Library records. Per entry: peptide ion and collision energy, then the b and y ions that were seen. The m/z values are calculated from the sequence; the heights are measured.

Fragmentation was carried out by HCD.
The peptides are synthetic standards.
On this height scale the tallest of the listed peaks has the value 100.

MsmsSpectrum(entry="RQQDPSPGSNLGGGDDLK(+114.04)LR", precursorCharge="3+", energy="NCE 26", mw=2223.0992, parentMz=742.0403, MZ=np.array([175.119, 288.203, 313.156, 405.199, 413.226, 433.709, 437.243, 465.754, 477.225, 494.265, 522.775, 528.253, 530.341, 534.247, 579.317, 590.789, 619.300, 625.305, 636.339, 643.425, 647.810, 676.321, 679.855, 712.337, 756.892, 758.452, 791.348, 800.408, 848.934, 866.411, 873.479, 930.500, 953.444, 968.959, 970.477, 987.522, 1025.501, 1044.543, 1067.486, 1157.627, 1180.571, 1237.592, 1271.670, 1294.613, 1415.724]), intensity=np.array([6, 6, 1, 1, 5, 4, 1, 3, 5, 7, 18, 29, 9, 17, 12, 41, 8, 2, 4, 6, 4, 2, 2, 68, 38, 9, 1, 1, 10, 7, 6, 14, 10, 2, 2, 29, 2, 100, 27, 10, 8, 3, 3, 1, 2]), ion=["y(1)", "y(2)", "b(5)++", "b(7)++", "b(3)", "b(8)++", "y(6)++", "y(7)++", "b(9)++", "y(8)++", "y(9)++", "b(4)", "y(3)", "b(10)++", "y(10)++", "b(11)++", "b(12)++", "b(5)", "y(11)++", "y(4)", "b(13)++", "b(14)++", "y(12)++", "b(6)", "y(14)++", "y(5)", "b(16)++", "y(15)++", "y(16)++", "b(8)", "y(6)", "y(7)", "b(9)", "b(18)++", "y(18)++", "y(8)", "b(19)++", "y(9)", "b(10)", "y(10)", "b(11)", "b(12)", "y(11)", "b(13)", "y(13)"])

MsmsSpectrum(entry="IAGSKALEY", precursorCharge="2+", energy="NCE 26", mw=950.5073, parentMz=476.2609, MZ=np.array([182.081, 185.128, 242.150, 311.124, 385.724, 457.277, 528.314, 623.340, 641.398, 710.372, 767.393, 770.441, 838.430]), intensity=np.array([30, 45, 2, 2, 4, 9, 9, 3, 9, 4, 100, 32, 76]), ion=["y(1)", "b(2)", "b(3)", "y(2)", "b(8)++", "b(5)", "b(6)", "y(5)", "b(7)", "y(6)", "y(7)", "b(8)", "y(8)"])

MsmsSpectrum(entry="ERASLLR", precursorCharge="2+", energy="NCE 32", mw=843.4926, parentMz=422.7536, MZ=np.array([175.119, 279.156, 286.151, 288.203, 357.188, 358.232, 401.287, 444.220, 488.319, 557.304, 559.356, 670.388]), intensity=np.array([99, 2, 12, 16, 3, 98, 15, 17, 40, 74, 100, 40]), ion=["y(1)", "b(5)++", "b(2)", "y(2)", "b(3)", "y(6)++", "y(3)", "b(4)", "y(4)", "b(5)", "y(5)", "b(6)"])